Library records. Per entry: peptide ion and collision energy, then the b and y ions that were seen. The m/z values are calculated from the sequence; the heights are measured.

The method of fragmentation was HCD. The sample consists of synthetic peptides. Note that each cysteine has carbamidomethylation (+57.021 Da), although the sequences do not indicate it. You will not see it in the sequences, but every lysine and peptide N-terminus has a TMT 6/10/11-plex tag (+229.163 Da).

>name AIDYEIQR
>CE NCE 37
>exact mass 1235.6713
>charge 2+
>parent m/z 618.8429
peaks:
175.119 Th / 589 [y1]
301.207 Th / 360 [b1]
303.178 Th / 70 [y2]
414.291 Th / 160 [b2]
416.262 Th / 320 [y3]
529.318 Th / 939 [b3]
545.304 Th / 40 [y4]
692.382 Th / 350 [b4]
708.367 Th / 919 [y5]
821.424 Th / 999 [b5]
823.394 Th / 160 [y6]
934.508 Th / 220 [b6]
936.479 Th / 180 [y7]
$$$$

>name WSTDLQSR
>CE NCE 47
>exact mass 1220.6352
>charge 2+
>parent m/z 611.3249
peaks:
175.119 Th / 959 [y1]
262.151 Th / 230 [y2]
390.210 Th / 130 [y3]
416.250 Th / 300 [b1]
503.294 Th / 999 [y4]
604.329 Th / 90 [b3]
618.321 Th / 60 [y5]
719.368 Th / 939 [y6]
806.400 Th / 90 [y7]
832.440 Th / 50 [b5]
$$$$

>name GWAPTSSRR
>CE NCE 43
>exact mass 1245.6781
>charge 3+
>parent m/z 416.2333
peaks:
166.114 Th / 20 [y2(2+)]
175.119 Th / 969 [y1]
209.630 Th / 40 [y3(2+)]
253.146 Th / 40 [y4(2+)]
287.192 Th / 709 [b1]
303.670 Th / 30 [y5(2+)]
331.220 Th / 30 [y2]
352.196 Th / 250 [y6(2+)]
387.714 Th / 80 [y7(2+)]
418.252 Th / 30 [y3]
473.271 Th / 999 [b2]
480.754 Th / 40 [y8(2+)]
505.284 Th / 80 [y4]
536.790 Th / 30 [b8(2+)]
544.308 Th / 699 [b3]
606.332 Th / 70 [y5]
703.385 Th / 80 [y6]
774.422 Th / 20 [y7]
$$$$

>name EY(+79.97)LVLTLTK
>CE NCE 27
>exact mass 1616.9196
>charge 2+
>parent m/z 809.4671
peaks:
359.213 Th / 340 [b1]
376.276 Th / 939 [y1]
477.323 Th / 949 [y2]
590.407 Th / 559 [y3]
602.242 Th / 190 [b2]
691.455 Th / 809 [y4]
715.327 Th / 250 [b3]
804.539 Th / 929 [y5]
814.395 Th / 999 [b4]
903.608 Th / 380 [y6]
927.479 Th / 649 [b5]
1028.527 Th / 220 [b6]
1141.611 Th / 180 [b7]
1242.658 Th / 180 [b8]
1259.721 Th / 220 [y8]
$$$$

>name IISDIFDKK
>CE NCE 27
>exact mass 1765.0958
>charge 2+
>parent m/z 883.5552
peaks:
343.254 Th / 350 [b1]
376.276 Th / 110 [y1]
456.338 Th / 300 [b2]
543.370 Th / 90 [b3]
554.860 Th / 300 [y5(2+)]
655.890 Th / 40 [y7(2+)]
658.397 Th / 410 [b4]
695.921 Th / 70 [b8(2+)]
712.432 Th / 120 [y8(2+)]
733.534 Th / 999 [y2]
771.481 Th / 130 [b5]
848.561 Th / 120 [y3]
918.550 Th / 60 [b6]
995.629 Th / 120 [y4]
1033.577 Th / 729 [b7]
1108.713 Th / 230 [y5]
1223.740 Th / 40 [y6]
1310.772 Th / 110 [y7]
1423.856 Th / 190 [y8]
$$$$